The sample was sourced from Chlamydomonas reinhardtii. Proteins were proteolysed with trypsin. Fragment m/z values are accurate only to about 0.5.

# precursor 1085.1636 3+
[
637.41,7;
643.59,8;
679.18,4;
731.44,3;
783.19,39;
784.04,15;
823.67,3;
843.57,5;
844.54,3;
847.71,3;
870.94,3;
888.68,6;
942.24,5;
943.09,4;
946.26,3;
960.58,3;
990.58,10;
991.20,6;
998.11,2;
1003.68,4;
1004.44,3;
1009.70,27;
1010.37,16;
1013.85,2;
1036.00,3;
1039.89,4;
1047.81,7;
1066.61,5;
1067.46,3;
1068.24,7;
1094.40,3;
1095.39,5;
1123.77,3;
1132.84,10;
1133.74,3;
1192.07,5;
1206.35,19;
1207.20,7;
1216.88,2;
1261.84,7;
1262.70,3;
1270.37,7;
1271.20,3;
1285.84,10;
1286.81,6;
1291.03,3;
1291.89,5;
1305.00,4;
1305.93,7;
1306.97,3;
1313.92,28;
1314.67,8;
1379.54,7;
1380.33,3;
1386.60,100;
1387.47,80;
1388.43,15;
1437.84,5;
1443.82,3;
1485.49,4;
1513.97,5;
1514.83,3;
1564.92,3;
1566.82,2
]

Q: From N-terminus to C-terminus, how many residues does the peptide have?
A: 30 residues in total.

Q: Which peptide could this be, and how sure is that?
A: INGPDMSQFEDEDANFSAPVEHSVPAPQPK
Estimated confidence: very high, 99%
Other contenders: none close

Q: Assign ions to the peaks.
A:
ion	m/z
y6	637.41
b8	843.57
b8 isotope	844.54
y17^2+	888.68
y18^2+	946.26
y9	960.58
b9	990.58
y28^3+	1009.70
y19^2+	1010.37
y20^2+	1068.24
y21^2+	1132.84
y22^2+	1206.35
y23^2+	1270.37
y12	1285.84
y12 isotope	1286.81
y24^2+	1313.92
y14	1443.82
y27^2+	1485.49
y28^2+	1513.97